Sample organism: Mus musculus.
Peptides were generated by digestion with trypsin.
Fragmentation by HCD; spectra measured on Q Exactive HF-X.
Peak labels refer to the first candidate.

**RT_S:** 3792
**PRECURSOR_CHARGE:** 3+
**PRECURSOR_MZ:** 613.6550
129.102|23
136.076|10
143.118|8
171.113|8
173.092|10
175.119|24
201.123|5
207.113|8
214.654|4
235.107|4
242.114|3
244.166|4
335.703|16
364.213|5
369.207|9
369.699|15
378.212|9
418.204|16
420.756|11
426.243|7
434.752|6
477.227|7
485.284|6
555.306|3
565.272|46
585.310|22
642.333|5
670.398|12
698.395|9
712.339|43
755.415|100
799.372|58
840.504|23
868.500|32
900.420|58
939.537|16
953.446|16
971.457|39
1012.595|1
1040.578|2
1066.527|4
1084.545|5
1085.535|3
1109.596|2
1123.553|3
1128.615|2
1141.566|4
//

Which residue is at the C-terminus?
Arginine, R.

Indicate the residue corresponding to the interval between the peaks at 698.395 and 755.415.
Between the peaks lies a gap of 57.020, matching glycine (G), for which the residue mass is 57.021.

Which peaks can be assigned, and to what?
143.118,internal LG-CO
171.113,internal LG
173.092,internal AT
175.119,y1
207.113,internal SF-CO
235.107,internal SF
369.207,b8-H2O²⁺
369.699,b8-NH3²⁺
378.212,b8²⁺
418.204,y3
426.243,b9-NH3²⁺
434.752,b9²⁺
477.227,y8-H2O²⁺
555.306,b12-H2O²⁺
565.272,y4
585.310,b6
670.398,a7
698.395,b7
712.339,y5
755.415,b8
799.372,y6
840.504,a9
868.500,b9
900.420,y7
939.537,b10
953.446,y8-H2O
971.457,y8
1012.595,a11
1040.578,b11
1066.527,y9-H2O
1084.545,y9
1109.596,b12-H2O
1123.553,y10-H2O
1141.566,y10

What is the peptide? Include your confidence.
#1 TGRVGNLGLATSFFNER	very high